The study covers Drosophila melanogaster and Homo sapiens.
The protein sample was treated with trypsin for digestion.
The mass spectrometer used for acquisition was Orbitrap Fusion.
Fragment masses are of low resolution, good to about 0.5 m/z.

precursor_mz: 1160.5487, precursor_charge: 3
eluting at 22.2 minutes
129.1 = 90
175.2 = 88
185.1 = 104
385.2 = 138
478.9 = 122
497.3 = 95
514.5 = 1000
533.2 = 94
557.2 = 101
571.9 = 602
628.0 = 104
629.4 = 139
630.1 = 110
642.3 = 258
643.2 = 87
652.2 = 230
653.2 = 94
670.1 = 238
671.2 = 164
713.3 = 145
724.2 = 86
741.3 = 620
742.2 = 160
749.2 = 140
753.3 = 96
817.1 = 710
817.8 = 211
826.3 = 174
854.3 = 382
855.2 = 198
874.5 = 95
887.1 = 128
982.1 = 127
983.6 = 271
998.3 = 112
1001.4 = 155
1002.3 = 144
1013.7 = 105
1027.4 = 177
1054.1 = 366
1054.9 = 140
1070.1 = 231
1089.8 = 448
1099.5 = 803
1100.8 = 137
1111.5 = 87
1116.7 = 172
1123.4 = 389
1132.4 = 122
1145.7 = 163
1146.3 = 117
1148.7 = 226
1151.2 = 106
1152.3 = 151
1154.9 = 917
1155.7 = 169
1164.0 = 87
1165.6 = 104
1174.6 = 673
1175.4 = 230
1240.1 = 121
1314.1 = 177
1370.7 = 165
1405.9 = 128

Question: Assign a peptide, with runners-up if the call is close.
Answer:
#1 IASSSSHAIFMGLAGSTNDTNC[+57.0215]DDASVQTRPLR [0.99]

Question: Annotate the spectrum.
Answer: 185.1: b2 | 385.2: y3 | 478.9: y8++ | 514.5: y9++ | 533.2: b6 | 571.9: y10++ | 629.4: y11++ | 642.3: y5 | 643.2: y5 13C | 652.2: b7-H2O or b13++ | 670.1: b7 | 741.3: b8 | 742.2: b8 13C | 753.3: y6-NH3 | 817.1: y14++ | 826.3: a9 | 854.3: b9 | 855.2: b9 13C | 874.5: y15++ | 982.1: y17++ | 1001.4: b10 | 1027.4: y9 | 1054.1: y19++ | 1070.1: y30+++ | 1089.8: y20++ | 1099.5: y31+++ | 1132.4: b11 | 1146.3: y21++ | 1174.6: y22++ | 1240.1: y23++ | 1405.9: y26++